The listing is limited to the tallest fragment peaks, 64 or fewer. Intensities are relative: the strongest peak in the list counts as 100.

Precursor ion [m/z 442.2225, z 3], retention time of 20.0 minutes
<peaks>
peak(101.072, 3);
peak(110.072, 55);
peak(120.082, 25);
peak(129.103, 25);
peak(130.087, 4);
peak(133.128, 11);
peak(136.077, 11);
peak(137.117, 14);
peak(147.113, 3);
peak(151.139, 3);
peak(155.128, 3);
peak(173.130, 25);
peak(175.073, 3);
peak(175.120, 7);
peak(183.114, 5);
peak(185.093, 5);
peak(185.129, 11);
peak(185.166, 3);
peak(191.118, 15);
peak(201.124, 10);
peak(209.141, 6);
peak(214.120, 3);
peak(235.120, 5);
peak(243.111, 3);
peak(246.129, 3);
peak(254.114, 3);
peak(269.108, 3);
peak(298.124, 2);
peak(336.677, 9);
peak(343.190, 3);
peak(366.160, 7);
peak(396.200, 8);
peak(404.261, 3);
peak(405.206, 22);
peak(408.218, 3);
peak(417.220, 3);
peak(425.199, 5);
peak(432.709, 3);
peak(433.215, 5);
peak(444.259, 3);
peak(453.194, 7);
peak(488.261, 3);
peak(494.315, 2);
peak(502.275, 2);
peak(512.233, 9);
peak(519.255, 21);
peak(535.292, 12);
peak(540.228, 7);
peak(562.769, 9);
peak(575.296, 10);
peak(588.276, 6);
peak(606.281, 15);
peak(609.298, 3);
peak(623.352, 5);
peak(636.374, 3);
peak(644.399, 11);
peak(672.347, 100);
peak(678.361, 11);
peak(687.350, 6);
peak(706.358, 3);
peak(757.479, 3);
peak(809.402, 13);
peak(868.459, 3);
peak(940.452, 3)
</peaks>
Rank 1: ISSPMHPSAGGQR, 99%
Molecular formula: C54H89N19O18S
Monoisotopic mass: 1323.6354 Da
Error: +7.8 ppm
Organism: Homo sapiens
Precursor neutral mass: 1323.646 Da
Order not shown by the fragments: G10-Q12
Identified fragments:
101.072,imm Q
110.072,imm H
173.130,a2
175.073,int SS
175.120,y1
183.114,b2-18
185.093,int SP
201.124,b2
235.120,int HP
243.111,int GGQ
269.108,int MH
336.677,y7(2+)
366.160,int PMH
396.200,y8-18(2+)
405.206,y8(2+)
417.220,y4
453.194,int SPMH
488.261,y5
519.255,y10(2+)
562.769,y11(2+)
575.296,y6
606.281,y12(2+)
672.347,y7
809.402,y8
940.452,y9

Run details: The sample was taken from Homo sapiens. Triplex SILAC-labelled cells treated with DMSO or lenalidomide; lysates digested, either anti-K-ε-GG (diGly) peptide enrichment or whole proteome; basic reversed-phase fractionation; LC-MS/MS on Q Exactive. Proteins were digested with trypsin. Which fragmentation method? HCD.